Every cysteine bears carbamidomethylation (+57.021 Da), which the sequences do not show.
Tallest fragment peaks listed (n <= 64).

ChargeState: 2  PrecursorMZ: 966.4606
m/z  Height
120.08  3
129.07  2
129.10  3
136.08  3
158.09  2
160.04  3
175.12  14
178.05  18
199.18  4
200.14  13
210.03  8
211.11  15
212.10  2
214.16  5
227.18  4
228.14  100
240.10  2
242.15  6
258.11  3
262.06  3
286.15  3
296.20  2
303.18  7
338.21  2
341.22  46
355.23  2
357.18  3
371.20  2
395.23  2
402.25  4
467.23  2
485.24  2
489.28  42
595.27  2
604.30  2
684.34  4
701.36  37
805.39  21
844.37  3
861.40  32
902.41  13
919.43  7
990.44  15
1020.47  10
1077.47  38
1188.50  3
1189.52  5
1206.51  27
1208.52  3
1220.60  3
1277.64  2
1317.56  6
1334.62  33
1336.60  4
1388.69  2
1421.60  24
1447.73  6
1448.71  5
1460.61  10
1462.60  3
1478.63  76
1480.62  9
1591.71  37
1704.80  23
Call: VQLLGSQESECPDSVQR [0.99]
Modifications: only the fixed ones; Formula: C78H130N24O31S; Monoisotopic mass: 1930.9055 Da; Mass error: +0.6 ppm; Matched intensity: 75%; Species: Homo sapiens; Measured neutral mass: 1930.907 Da
Fragment assignments: 158.09: y1-NH3 | 175.12: y1 | 199.18: internal-LL-CO | 200.14: a2 | 211.11: b2-NH3 | 214.16: internal-QL-CO | 227.18: internal-LL | 228.14: b2 | 240.10: internal-QE-H2O | 242.15: internal-QL | 258.11: internal-QE | 286.15: y2-NH3 | 303.18: y2 | 341.22: b3 | 355.23: internal-QLL | 402.25: y3 | 489.28: y4 | 604.30: y5 | 684.34: y6-NH3 | 701.36: y6 | 844.37: y7-NH3 | 861.40: y7 | 990.44: y8 | 1077.47: y9 | 1188.50: y10-H2O | 1206.51: y10 | 1421.60: y12 | 1460.61: y13-H2O | 1478.63: y13 | 1591.71: y14 | 1704.80: y15

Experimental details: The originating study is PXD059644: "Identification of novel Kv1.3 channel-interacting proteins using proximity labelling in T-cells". Sample from Homo sapiens. Conditions of this sample: strain: Jurkat clone E6-1; material: cells; medium: RPMI-1640 with 10% FBS. Protein digestion was performed with trypsin. Instrument: Q Exactive. The peak lists were processed by MaxQuant, which moves fragments of known charge to their 1+ m/z.